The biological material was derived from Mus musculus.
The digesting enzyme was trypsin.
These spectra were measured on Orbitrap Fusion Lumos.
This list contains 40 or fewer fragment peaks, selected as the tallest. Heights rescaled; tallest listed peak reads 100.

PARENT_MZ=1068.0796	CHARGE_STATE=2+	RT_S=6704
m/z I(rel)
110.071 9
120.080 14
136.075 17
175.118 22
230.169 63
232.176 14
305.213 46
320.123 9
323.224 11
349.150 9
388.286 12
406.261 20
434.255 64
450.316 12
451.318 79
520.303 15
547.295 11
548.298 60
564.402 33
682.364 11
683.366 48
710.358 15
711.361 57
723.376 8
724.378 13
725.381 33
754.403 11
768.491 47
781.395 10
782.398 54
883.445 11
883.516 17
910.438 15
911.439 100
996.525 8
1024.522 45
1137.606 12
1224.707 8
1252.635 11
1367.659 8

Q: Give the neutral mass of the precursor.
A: It comes to 2134.145 Da, via (m/z − 1.00728) × 2.

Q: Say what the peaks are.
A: {"y1": 451.318, "y2": 564.402, "y4": 768.491, "y5": 883.516, "y8": 1224.707, "b1": 434.255, "b2": 548.298, "b3": 711.361, "b4": 782.398, "b5": 911.439, "b6": 1024.522, "b7": 1137.606, "b8": 1252.635, "b9": 1367.659, "a1": 406.261, "a2": 520.303, "a3": 683.366, "a4": 754.403, "a5": 883.445, "a6": 996.525, "internal-DGF": 320.123, "internal-NYA": 349.150, "F immonium": 120.080, "Y immonium": 136.075, "intact tag": 305.213}

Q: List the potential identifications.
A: (tmtpro)-ENYAELLDDGFLK(tmtpro)
Confidence: 99%

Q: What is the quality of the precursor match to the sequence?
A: The calculated value is m/z 1068.0794, and the resulting error is +0.1 ppm.

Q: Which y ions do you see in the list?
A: y1, y2, y4, y5 and y8.

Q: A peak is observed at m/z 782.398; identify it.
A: The signal at m/z 782.398 corresponds to b4, namely the first 4 residues (ENYA), charge 1+.

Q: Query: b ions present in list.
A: b1, b2, b3, b4, b5, b6, b7, b8 and b9.